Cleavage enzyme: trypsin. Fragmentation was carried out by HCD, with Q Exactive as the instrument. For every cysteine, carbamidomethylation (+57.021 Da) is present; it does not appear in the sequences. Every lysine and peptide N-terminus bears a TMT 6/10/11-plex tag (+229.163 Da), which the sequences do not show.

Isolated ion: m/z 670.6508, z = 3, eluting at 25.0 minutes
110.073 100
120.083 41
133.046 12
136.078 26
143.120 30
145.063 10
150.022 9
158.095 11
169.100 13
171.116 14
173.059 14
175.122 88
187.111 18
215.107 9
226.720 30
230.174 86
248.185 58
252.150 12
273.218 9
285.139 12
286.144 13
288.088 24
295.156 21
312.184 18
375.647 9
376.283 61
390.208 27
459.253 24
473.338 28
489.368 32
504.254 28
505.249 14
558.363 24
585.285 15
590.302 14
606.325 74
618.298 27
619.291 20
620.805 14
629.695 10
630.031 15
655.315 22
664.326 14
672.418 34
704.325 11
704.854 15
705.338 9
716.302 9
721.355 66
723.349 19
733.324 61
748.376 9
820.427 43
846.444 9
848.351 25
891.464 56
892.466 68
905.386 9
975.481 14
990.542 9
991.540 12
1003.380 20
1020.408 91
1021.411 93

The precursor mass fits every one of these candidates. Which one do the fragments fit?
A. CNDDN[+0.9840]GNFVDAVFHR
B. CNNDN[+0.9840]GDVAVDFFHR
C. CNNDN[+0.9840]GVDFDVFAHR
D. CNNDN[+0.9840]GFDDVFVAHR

Answer: B

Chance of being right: 98%
Fragment matches: immonium H = 110.07, immonium F = 120.08, immonium C(cam) = 133.05, int VA-CO = 143.12, int N[+0.9840]G-CO = 145.06, y1-NH3+ = 158.10, int VA = 171.12, int N[+0.9840]G = 173.06, y1+ = 175.12, int DV-CO = 187.11, int DV = 215.11, intact tag = 230.17, int FH = 285.14, int DVA = 286.14, int DN[+0.9840]G = 288.09, y2-NH3+ = 295.16, y2+ = 312.18, b1+ = 390.21, y3+ = 459.25, b2+ = 504.25, b2+ isotope = 505.25, a3+ = 590.30, y4+ = 606.33, b3+ = 618.30, b3+ isotope = 619.29, y5-NH3+ = 704.33, a4+ = 705.34, b4-NH3+ = 716.30, y5+ = 721.36, b4+ = 733.32, y6+ = 820.43, b5+ = 848.35, y7+ = 891.46, b6+ = 905.39, y8+ = 990.54, b7-NH3+ = 1003.38, b7+ = 1020.41, b7+ isotope = 1021.41